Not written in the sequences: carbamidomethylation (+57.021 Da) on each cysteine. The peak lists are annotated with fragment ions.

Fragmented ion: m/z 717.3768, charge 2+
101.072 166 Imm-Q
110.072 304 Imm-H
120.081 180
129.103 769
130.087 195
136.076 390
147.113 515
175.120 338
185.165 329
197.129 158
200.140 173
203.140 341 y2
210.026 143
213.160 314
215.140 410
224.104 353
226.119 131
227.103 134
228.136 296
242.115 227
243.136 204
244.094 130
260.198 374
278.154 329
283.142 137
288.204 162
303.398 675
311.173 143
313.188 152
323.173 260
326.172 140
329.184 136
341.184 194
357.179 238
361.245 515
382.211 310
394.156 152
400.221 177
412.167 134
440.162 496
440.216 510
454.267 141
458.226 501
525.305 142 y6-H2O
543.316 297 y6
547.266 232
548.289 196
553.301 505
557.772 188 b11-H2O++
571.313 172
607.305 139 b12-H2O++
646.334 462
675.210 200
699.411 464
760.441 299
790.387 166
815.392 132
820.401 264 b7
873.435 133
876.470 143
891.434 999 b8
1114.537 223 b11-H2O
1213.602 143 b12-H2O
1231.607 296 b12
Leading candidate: TPENQHLAPGSVIA 0.60
Neutral mass: 1432.739 Da

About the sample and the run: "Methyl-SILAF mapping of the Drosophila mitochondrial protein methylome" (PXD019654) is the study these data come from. Sample source (organism): Drosophila melanogaster. Proteins were cut into peptides with trypsin. Peptides were fragmented with HCD.